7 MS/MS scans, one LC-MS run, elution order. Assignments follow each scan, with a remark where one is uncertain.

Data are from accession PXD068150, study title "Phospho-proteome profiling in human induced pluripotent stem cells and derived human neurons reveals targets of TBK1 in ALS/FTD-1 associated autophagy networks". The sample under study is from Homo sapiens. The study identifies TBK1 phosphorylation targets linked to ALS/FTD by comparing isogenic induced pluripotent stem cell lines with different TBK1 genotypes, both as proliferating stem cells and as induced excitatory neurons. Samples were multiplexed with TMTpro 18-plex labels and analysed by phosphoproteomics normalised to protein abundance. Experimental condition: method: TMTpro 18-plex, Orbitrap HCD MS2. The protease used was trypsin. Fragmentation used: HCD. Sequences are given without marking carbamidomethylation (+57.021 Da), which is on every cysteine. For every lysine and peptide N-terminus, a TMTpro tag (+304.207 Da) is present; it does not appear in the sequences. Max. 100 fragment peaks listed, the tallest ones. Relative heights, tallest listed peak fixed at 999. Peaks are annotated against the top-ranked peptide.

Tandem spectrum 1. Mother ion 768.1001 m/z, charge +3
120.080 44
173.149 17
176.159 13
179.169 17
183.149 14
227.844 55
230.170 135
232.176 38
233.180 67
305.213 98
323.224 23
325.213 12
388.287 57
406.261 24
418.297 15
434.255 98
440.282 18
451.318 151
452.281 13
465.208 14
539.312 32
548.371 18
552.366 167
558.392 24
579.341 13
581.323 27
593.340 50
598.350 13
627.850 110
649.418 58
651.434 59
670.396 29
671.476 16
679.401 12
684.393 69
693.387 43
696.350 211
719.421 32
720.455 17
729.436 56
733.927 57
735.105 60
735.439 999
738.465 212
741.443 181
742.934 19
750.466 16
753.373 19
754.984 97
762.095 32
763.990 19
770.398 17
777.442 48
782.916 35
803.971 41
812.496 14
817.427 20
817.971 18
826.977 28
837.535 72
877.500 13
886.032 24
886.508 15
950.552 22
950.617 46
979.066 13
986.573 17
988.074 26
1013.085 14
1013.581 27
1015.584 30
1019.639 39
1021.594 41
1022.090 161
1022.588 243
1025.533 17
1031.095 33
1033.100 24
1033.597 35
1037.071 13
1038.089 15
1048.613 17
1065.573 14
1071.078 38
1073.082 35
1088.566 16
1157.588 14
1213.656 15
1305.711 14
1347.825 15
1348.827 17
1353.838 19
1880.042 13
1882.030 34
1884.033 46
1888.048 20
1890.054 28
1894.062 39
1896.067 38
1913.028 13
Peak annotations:
  120.08 imm. F
  305.21 whole tag
  406.26 a1
  434.26 b1
  451.32 y1
  552.37 y2
  581.32 b2
  593.34 b5++
  627.85 b6-H3PO4++
  651.43 y3
  684.39 b7-H3PO4++
  696.35 b3
  720.46 y4-H2O
  733.93 b8-H3PO4++
  735.44 prec-H3PO4+++
  738.47 y4
  753.37 b4
  754.98 y9-H3PO4++
  762.10 prec-H2O+++
  777.44 b9-H3PO4++
  782.92 b8++
  803.97 y9++
  812.50 y10-H3PO4++
  817.43 b9-H2O++
  826.98 b10-H3PO4++
  837.54 y5
  877.50 b11-H3PO4++
  886.03 y11-H3PO4++
  950.62 y6
  1019.64 y7-H3PO4
Top candidate: EFDGKS[Phospho]LVSVTK
Certainty: 99%

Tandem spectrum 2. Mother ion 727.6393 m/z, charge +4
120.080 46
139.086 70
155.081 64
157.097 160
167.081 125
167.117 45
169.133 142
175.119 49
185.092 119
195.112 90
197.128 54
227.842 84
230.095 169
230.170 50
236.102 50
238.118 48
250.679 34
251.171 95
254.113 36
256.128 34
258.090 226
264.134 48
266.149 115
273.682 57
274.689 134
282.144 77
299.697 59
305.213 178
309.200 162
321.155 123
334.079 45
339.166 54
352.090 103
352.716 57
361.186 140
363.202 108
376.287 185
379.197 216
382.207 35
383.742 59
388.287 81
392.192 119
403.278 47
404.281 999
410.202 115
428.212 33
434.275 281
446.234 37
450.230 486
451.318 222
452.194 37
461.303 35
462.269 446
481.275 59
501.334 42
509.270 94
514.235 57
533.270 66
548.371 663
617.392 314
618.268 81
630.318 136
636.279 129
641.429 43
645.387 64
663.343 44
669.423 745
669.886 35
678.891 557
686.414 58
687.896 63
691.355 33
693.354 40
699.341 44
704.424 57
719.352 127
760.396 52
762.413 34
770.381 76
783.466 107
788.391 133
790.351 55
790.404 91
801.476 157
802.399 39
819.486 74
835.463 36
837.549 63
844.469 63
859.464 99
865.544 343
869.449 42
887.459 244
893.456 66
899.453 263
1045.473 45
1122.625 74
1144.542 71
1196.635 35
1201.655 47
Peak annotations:
  155.08 internal PG
  157.10 internal PS-CO
  167.08 internal PS-H2O
  167.12 internal PP-CO
  169.13 internal PV-CO
  185.09 internal PS
  195.11 internal PP
  197.13 internal PV
  230.10 internal PC-CO
  238.12 internal PSA-H2O
  256.13 internal PSA
  258.09 internal PC
  264.13 internal PPS-H2O
  266.15 internal PPA
  274.69 y2++
  282.14 internal PPS
  305.21 whole tag
  309.20 y3-H3PO4++
  334.08 internal PSS[Phospho]-H2O
  339.17 internal PSPG
  352.09 internal PSS[Phospho]
  352.72 y4-H3PO4++
  363.20 internal PPAP
  376.29 a1
  379.20 internal PPPS
  404.28 b1
  410.20 internal PGPSA
  450.23 y5++
  451.32 y1
  452.19 internal PCPP
  462.27 internal PPAPV
  501.33 b2
  509.27 internal PGPSAV
  533.27 internal PPPSPG
  548.37 y2
  617.39 y3-H3PO4
  636.28 internal PCPPPS
  641.43 a4
  669.42 b4
  704.42 y4-H3PO4
  801.48 y5-H3PO4
  802.40 y4
  837.55 a6
  844.47 y15-H3PO4++
  865.54 b6
  893.46 y15++
  899.45 y5
  1122.63 b8
Top candidate: VPPAPVPCPPPSPGPSAVPSS[Phospho]PK
Certainty: 90%
Protein match: BAG family molecular chaperone regulator 3 (BAG3, O95817)
Protein's organism: Homo sapiens

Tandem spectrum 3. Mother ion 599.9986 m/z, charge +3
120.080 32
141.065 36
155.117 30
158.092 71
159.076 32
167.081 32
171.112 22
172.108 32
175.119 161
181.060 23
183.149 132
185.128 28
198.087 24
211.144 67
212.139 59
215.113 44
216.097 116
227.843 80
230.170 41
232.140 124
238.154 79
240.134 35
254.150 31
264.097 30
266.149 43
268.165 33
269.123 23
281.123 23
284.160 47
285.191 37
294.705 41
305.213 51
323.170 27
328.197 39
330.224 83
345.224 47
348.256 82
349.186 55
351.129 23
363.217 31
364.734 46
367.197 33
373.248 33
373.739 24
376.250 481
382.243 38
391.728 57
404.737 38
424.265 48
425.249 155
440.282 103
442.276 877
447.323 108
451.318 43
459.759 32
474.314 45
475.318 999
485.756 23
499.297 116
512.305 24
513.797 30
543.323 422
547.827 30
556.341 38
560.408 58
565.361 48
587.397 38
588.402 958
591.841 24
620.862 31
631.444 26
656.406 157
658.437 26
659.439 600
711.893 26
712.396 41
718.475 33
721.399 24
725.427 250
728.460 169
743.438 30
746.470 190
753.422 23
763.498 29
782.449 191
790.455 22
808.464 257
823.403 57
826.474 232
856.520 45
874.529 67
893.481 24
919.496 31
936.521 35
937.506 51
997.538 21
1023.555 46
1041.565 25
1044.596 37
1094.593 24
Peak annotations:
  141.07 internal AS-H2O
  158.09 y1-NH3
  159.08 internal AS
  171.11 internal LG
  175.12 y1
  183.15 internal PL-CO
  185.13 internal LA
  198.09 internal SQ-H2O
  211.14 internal PL
  215.11 y2-NH3
  216.10 internal SQ
  232.14 y2
  268.17 internal PLG
  305.21 whole tag
  328.20 y3-NH3
  345.22 y3
  348.26 a1
  363.22 y7-H3PO4++
  376.25 b1
  424.27 y4-H2O
  425.25 y4-NH3
  442.28 y4
  447.32 a2
  475.32 b2
  543.32 y5
  560.41 a3
  588.40 b3
  631.44 a4
  656.41 y6
  659.44 b4
  718.48 a5
  725.43 y7-H3PO4
  728.46 b5-H2O
  746.47 b5
  823.40 y7
  826.47 y8-H3PO4
  856.52 b6-H2O
  874.53 b6
  1041.57 y10-H3PO4
  1044.60 b8-H3PO4
Top candidate: AVLASQTS[Phospho]LTPLGR
Certainty: 98%
Protein match: Syntaxin-binding protein 4 (STXBP4, Q6ZWJ1)
Protein's organism: Homo sapiens

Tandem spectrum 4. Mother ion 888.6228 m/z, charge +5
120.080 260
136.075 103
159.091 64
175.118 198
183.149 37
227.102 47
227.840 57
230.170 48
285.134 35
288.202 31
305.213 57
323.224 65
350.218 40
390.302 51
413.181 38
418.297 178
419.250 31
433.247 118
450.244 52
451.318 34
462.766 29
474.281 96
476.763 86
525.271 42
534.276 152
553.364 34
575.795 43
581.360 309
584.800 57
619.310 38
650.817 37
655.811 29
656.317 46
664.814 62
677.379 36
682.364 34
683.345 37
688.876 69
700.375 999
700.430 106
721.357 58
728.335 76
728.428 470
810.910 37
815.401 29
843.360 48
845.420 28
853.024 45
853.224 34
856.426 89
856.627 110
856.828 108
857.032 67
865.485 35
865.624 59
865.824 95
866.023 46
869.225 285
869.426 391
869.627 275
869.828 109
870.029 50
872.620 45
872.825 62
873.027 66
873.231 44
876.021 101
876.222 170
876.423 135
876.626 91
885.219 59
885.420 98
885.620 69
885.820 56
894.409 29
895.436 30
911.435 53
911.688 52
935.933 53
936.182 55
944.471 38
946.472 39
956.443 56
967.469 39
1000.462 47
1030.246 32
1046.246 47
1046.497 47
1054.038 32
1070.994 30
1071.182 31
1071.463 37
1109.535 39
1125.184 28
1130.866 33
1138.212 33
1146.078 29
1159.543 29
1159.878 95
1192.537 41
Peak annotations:
  120.08 imm. F
  136.08 imm. Y
  159.09 imm. W
  175.12 y1
  227.10 internal PE
  285.13 internal FH
  288.20 y2
  305.21 whole tag
  390.30 a1
  413.18 internal PEW
  418.30 b1
  433.25 b4++
  474.28 y3
  476.76 b5++
  525.27 b6-H2O++
  534.28 b6++
  553.36 a2
  575.80 b7-H2O++
  581.36 b2
  584.80 b7++
  655.81 b8-H2O++
  656.32 b8-H2O++ iso1
  664.81 b8++
  677.38 internal DEK
  682.36 y5-H2O
  683.35 y5-NH3
  688.88 y8++
  700.38 y5
  700.43 a3
  721.36 b9++
  728.43 b3
  810.91 y10++
  815.40 y6
  845.42 y11-H3PO4++
  865.49 b4
  885.22 prec-NH3^5
  885.42 prec-NH3^5 iso1
  885.62 prec-NH3^5 iso2
  885.82 prec-NH3^5 iso3
  894.41 y11++
Top candidate: LYFHSDTCLPLRPQEM[Oxidation]EVDS[Phospho]EDEKDPEWLR
Certainty: 98%
Protein match: Polycomb protein SUZ12 (SUZ12, Q15022)
Protein's organism: Homo sapiens

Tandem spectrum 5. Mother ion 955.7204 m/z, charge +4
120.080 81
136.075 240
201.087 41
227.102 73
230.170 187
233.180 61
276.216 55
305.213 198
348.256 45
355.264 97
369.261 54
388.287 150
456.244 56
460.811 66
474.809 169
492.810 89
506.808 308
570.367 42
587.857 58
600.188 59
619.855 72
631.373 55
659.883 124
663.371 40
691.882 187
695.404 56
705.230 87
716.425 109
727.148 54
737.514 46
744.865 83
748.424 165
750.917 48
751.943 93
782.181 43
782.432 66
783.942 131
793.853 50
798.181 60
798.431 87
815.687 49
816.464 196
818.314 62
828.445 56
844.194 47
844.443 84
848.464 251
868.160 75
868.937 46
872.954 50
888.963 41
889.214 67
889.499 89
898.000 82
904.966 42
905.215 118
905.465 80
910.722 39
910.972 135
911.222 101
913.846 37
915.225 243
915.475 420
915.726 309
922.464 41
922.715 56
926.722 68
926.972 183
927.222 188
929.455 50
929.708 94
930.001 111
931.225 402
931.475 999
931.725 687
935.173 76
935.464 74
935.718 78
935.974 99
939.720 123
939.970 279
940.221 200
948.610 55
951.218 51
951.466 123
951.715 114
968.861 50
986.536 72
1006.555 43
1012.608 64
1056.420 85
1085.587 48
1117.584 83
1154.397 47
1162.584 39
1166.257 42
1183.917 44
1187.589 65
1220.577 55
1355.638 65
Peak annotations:
  120.08 imm. F
  136.08 imm. Y
  305.21 whole tag
  369.26 b1++
  506.81 b4++
  619.86 b6++
  663.37 b7++
  691.88 b8++
  695.40 internal FDK
  705.23 y7-H3PO4
  737.51 b1
  744.87 y11-H3PO4++
  748.42 b9++
  783.94 b10++
  793.85 y11++
  818.31 y8-H3PO4
  848.46 b11++
  889.50 b16+++
  930.00 b12++
  931.23 prec-H3PO4++++
  931.48 prec-H3PO4++++ iso1
  931.73 prec-H3PO4++++ iso2
  935.17 b17+++
  939.72 prec-CH4SO++++
  939.97 prec-CH4SO++++ iso1
  940.22 prec-CH4SO++++ iso2
  948.61 b4-CH4SO
  951.22 prec-H2O++++
  951.47 prec-NH3++++
  951.72 prec-NH3++++ iso1
  968.86 b18+++
  986.54 b13++
  1006.56 b19+++
  1012.61 b4
  1056.42 y10-H3PO4
  1117.58 b15++
  1154.40 y10
  1355.64 y22-H3PO4++
Top candidate: KM[Oxidation]GAPESGLAEYLFDKHTLGDS[Phospho]DNES
Certainty: 85%
Alternatives: KM[Oxidation]GAPESGLAEYLFDKHTLGDSDNES[Phospho], 5%
The fragments leave the site open.
Protein match: Ferritin heavy chain (FTH1, P02794)
Protein's organism: Homo sapiens

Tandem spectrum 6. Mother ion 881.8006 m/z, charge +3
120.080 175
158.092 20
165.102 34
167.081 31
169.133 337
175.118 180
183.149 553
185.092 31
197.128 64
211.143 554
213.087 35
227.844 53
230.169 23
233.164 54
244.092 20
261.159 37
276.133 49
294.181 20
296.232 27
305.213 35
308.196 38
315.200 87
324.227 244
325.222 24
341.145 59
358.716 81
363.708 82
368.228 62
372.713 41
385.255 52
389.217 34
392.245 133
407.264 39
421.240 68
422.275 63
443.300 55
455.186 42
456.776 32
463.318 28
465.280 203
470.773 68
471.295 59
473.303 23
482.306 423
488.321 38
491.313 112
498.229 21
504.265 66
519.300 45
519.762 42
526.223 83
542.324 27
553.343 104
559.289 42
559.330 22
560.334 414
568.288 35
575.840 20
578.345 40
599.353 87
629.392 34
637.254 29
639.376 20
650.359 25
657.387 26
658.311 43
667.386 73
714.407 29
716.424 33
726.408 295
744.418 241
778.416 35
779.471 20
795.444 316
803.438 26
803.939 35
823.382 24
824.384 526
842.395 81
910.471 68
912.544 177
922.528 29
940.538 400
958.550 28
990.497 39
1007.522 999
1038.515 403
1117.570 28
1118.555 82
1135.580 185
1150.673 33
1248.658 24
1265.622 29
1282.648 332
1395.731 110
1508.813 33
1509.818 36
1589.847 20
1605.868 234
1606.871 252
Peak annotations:
  120.08 imm. F
  158.09 y1-NH3
  167.08 internal PS-H2O
  169.13 internal PV-CO
  175.12 y1
  183.15 internal PL-CO
  185.09 internal PS
  197.13 internal PV
  211.14 internal PL
  213.09 internal PD
  233.16 internal LF-CO
  244.09 internal DQ
  261.16 internal LF
  276.13 internal FQ
  294.18 internal PVP
  305.21 whole tag
  308.20 internal PPI
  324.23 internal PLL
  341.15 internal QPD
  368.23 y3-NH3
  385.26 y3
  389.22 internal LFQ
  392.25 b1
  407.26 internal PVPL
  455.19 internal PDQN
  463.32 a2
  465.28 y4-NH3
  471.30 internal PLLF
  473.30 b2-H2O
  482.31 y4
  491.31 b2
  504.27 y9++
  526.22 internal PDQNA
  553.34 y5
  559.29 y10-H2O++
  560.33 b3-H3PO4
  599.35 internal PLLFQ
  650.36 y6-NH3
  657.39 b4-H3PO4
  658.31 b3
  667.39 y6
  744.42 b5-H3PO4
  778.42 y7-NH3
  795.44 y7
  803.44 y14++
  803.94 y14++ iso1
  824.38 b5-H2O
  842.40 b5
  910.47 y8
  940.54 b7-H3PO4
  990.50 y9-NH3
  1007.52 y9
  1038.52 b7
  1118.56 y10-NH3
  1150.67 b9-H3PO4
  1248.66 b9
  1265.62 y11-NH3
  1282.65 y11
  1395.73 y12
  1508.81 b11
  1509.82 b11 iso1
  1605.87 y14
  1606.87 y14 iso1
Top candidate: SVS[Phospho]PSPVPLLFQPDQNAPPIR
Certainty: 99%

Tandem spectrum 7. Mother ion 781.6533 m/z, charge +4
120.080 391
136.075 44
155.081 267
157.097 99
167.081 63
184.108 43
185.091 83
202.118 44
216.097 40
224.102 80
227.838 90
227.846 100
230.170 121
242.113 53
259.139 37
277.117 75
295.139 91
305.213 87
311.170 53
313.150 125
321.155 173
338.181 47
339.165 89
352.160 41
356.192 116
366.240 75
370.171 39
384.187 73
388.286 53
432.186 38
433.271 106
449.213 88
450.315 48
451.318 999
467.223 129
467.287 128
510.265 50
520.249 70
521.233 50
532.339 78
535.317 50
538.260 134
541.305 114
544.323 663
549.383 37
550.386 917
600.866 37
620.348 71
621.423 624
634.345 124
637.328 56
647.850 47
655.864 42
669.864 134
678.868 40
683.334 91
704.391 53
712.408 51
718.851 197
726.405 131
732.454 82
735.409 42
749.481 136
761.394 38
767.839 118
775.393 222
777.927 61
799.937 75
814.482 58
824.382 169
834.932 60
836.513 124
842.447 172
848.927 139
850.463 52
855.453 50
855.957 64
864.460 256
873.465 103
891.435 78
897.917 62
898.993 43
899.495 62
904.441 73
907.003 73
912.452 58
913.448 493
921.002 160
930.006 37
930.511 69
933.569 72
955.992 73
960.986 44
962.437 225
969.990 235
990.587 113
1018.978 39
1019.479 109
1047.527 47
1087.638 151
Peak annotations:
  120.08 imm. F
  155.08 internal PG
  157.10 internal VG
  167.08 internal PS-H2O
  185.09 internal PS
  216.10 internal SQ
  224.10 internal GPS-H2O
  242.11 internal GPS
  277.12 internal FE
  295.14 internal PSQ-H2O
  305.21 whole tag
  313.15 internal PSQ
  339.17 internal PGPS
  370.17 internal GPSQ
  384.19 internal PSQA
  433.27 b1
  451.32 y1
  467.22 internal PGPSQ
  467.29 y6++
  532.34 b2
  535.32 y8-H2O++
  538.26 internal PGPSQA
  544.32 y8++
  550.39 y2
  600.87 y9++
  621.42 y3
  683.33 b9-H3PO4++
  718.85 b10-H3PO4++
  732.45 y4-NH3
  749.48 y4
  767.84 b10++
  775.39 b11-H3PO4++
  814.48 b5-H3PO4
  824.38 b11++
  836.51 y5
  848.93 b12-H3PO4++
  897.92 b12++
  912.45 b5
  913.45 b13-H3PO4++
  933.57 y6
  962.44 b13++
  969.99 b14-H3PO4++
  990.59 y7
  1018.98 b14++
  1087.64 y8
Top candidate: QVGS[Phospho]RPTS[Phospho]WALFELPGPSQAVK
Certainty: 60%
Alternatives: QVGS[Phospho]RPT[Phospho]SWALFELPGPSQAVK, 30%; QVGSRPT[Phospho]S[Phospho]WALFELPGPSQAVK, 10%
The fragments leave the site open.
Protein match: Pleckstrin homology domain-containing family G member 3 (PLEKHG3, A1L390)
Protein's organism: Homo sapiens